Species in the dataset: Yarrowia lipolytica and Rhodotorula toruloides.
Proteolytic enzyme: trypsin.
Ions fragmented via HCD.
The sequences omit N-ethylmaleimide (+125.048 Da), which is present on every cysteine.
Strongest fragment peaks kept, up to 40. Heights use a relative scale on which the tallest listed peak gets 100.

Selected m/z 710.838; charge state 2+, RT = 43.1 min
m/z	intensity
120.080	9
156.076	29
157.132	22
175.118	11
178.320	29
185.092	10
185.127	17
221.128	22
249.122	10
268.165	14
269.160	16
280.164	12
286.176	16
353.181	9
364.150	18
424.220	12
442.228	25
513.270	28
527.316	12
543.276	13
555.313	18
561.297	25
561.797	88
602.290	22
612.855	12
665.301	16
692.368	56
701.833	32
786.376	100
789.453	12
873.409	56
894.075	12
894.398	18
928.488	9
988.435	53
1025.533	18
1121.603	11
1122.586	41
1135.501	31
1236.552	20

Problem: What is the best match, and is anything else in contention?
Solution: ALTFDSPSPSNER [high, 99%]

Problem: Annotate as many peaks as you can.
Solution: 120.080 is Imm-F | 157.132 is a2 | 175.118 is y1 | 185.092 is internal-SP | 185.127 is b2 | 221.128 is internal-TF-28 | 249.122 is internal-TF | 268.165 is b3-18 | 286.176 is b3 | 364.150 is internal-TFD | 602.290 is y5 | 701.833 is precursor-18^2 | 786.376 is y7 | 873.409 is y8 | 988.435 is y9 | 1135.501 is y10 | 1236.552 is y11

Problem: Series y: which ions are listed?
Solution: y1, y5, y7, y8, y9, y10 and y11.